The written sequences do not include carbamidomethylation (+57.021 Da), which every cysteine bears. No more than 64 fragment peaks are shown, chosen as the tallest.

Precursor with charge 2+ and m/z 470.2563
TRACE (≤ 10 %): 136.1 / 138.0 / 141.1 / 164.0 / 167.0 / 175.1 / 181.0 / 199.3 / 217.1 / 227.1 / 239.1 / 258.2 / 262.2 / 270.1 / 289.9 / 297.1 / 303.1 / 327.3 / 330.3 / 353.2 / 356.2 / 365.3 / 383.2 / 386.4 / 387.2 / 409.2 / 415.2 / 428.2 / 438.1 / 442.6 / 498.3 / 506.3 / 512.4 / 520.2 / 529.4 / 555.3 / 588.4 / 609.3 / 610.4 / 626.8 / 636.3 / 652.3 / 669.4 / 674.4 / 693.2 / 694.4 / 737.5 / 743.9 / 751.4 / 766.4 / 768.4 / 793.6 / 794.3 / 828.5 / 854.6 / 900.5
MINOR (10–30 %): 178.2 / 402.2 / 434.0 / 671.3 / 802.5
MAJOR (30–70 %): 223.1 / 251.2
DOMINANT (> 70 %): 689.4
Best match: HITADVQR (almost certain, 98%)
Elemental formula: C39H66N14O13 | Bonds covered: 6 of 7 | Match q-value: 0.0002 | Precursor neutral mass: 938.498 Da | Order not fixed by the main ion series: A4-D5
Marked peaks: 689.4 y6 | 223.1 a2 | 251.2 b2 | 402.2 y3 | 802.5 y7 | 671.3 y6-H2O | 737.5 a7 | 588.4 y5 | 175.1 y1 | 520.2 b5-H2O | 303.1 y2 | 609.3 a6

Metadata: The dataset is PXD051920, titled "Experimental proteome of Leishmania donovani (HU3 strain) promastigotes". Sample species: Leishmania donovani. Conditions of this sample: strain: HU3; material: promastigote cells; time: mid-logarithmic growth phase; medium: RPMI with 10% fetal bovine serum and hemin. Protease used: trypsin. The mass spectrometer used for acquisition was LTQ Orbitrap Velos. Fragment masses are of low resolution, good to about 0.5 m/z.